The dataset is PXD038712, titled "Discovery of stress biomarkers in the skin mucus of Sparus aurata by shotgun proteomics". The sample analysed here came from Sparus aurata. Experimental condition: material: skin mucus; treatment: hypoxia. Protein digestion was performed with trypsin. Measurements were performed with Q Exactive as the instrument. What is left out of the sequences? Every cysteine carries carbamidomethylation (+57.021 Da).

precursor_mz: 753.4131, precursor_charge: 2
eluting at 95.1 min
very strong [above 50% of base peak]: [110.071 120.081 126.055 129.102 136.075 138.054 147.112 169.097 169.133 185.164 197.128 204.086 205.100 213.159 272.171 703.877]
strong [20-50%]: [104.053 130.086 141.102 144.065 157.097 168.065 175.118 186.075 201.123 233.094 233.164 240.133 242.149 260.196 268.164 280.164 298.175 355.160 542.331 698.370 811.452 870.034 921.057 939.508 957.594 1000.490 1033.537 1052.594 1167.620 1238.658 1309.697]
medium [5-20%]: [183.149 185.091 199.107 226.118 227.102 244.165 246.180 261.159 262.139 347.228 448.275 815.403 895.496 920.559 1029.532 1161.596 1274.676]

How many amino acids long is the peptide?
Its length is 14 residues.

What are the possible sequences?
{"VPAADLQLSYTSLK": "near certain, 99%"}

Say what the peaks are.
{"y1-H2O": 129.102, "y1-NH3": 130.086, "immonium Y": 136.075, "y1": 147.112, "a2": 169.133, "b2": 197.128, "internal PAA": 240.133, "y2": 260.196, "b3": 268.164, "y3": 347.228, "internal PAAD": 355.160, "y4": 448.275, "y6": 698.370, "y13^2": 703.877, "y7": 811.452, "y8": 939.508, "y9": 1052.594, "y10": 1167.620, "y11": 1238.658, "y12": 1309.697}

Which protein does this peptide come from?
Tubulin-specific chaperone E (tbce, A0A671VGP7), residues 473 to 486.